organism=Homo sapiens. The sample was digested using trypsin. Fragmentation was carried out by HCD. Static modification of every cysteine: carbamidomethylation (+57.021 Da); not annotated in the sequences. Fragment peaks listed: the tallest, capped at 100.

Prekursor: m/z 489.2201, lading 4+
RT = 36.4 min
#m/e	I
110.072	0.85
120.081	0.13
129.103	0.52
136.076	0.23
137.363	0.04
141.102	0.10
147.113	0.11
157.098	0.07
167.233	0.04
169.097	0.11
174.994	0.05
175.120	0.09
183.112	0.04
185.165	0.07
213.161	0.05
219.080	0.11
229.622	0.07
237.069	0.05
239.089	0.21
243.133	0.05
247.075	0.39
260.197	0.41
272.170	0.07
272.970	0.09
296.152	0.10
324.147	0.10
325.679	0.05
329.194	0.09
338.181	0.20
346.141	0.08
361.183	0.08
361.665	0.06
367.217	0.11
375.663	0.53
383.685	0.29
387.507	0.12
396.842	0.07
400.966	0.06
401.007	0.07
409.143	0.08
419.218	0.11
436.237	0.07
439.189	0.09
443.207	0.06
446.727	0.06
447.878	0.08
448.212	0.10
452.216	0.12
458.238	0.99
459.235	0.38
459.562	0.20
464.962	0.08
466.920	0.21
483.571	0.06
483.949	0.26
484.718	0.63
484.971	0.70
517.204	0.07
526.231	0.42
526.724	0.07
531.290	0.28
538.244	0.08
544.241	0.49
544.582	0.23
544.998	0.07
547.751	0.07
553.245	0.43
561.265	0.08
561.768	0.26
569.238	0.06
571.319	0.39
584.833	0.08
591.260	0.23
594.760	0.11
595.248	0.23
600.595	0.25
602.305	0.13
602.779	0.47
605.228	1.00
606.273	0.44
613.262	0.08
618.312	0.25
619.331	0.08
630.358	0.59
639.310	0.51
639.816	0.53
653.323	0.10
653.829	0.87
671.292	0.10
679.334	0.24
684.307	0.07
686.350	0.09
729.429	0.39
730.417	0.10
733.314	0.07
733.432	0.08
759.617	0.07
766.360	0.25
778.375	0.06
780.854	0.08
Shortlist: {"HWASMHVSDHSGFHYR": "confident"}
Modifications: none; Precursor error: +1.2 ppm; Protein: Protein prenyltransferase alpha subunit repeat-containing protein 1 (PTAR1, Q7Z6K3); Taxon: Homo sapiens; Measured neutral mass: 1952.851 Da; Order taken from the database: A3-M5, S8-D9, G12-H14
Peak labels: 110.072 (imm(H)), 120.081 (imm(F)), 136.076 (imm(Y)), 175.120 (y1), 296.152 (a2), 324.147 (b2), 338.181 (y2), 375.663 (b6^2), 383.685 (y6^2), 396.842 (b10^3), 443.207 (y7-H2O^2), 447.878 (y11^3), 448.212 (y11^3 M+1), 452.216 (y7^2), 484.718 (p-H2O^4), 484.971 (p-NH3^4), 526.231 (b9^2), 544.241 (y14^3), 553.245 (y9^2), 594.760 (b10^2), 595.248 (b5-H2O), 602.779 (y10^2), 606.273 (y15^3), 613.262 (b5), 679.334 (y5), 766.360 (y6)